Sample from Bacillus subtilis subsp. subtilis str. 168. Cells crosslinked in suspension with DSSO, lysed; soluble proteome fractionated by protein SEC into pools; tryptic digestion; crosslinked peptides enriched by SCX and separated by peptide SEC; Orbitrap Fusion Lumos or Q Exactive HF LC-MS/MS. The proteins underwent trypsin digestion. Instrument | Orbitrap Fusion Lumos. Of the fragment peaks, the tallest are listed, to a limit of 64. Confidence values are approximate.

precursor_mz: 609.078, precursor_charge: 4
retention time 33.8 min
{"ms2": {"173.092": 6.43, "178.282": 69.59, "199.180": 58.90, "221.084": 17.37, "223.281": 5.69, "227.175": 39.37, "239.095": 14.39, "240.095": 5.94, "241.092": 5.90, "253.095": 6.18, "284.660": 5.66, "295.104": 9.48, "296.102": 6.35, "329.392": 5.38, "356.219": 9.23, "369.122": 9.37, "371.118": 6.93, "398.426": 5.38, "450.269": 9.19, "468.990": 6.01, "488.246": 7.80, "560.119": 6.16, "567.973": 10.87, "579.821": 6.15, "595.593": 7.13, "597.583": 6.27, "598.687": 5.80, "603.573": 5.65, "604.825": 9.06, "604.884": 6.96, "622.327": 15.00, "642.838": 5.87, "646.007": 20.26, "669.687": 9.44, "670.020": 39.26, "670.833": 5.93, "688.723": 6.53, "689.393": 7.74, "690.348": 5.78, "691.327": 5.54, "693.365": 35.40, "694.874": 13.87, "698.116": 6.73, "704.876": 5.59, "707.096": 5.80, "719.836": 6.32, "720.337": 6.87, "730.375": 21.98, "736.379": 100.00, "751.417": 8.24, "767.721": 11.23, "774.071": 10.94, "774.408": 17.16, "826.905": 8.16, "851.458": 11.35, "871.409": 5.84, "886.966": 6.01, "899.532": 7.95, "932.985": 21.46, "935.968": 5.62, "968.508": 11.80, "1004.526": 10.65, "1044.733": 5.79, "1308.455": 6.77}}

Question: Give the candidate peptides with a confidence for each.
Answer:
1. LLEAAAYAELHSQHPIAESVRK - secure, 99%

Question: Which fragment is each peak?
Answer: y20³⁺ = 736.379; a2 = 199.180; b2 = 227.175; y19³⁺ = 693.365; y16²⁺ = 932.985; y17³⁺ = 646.007; y21³⁺ 13C = 774.408; y16³⁺ = 622.327; y12²⁺ = 694.874; y17²⁺ = 968.508; y15²⁺ = 851.458; y21³⁺ = 774.071; y15³⁺ = 567.973; y18³⁺ = 669.687; b3 = 356.219; y8²⁺ = 450.269; prec-NH3⁴⁺ = 604.825; y13²⁺ = 751.417; y8 = 899.532; y6 = 689.393; b13-H2O²⁺ = 690.348

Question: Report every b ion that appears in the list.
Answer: b2 and b3.

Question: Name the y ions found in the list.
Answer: y6, y8, y12, y13, y15, y16, y17, y18, y19, y20 and y21.

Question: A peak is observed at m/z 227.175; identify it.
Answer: Assignment for m/z 227.175: b2, i.e. the first 2 residues (LL), charge 1+.

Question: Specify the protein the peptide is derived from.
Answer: Cadmium, zinc and cobalt-transporting ATPase (cadA, O32219), residues 427 to 448.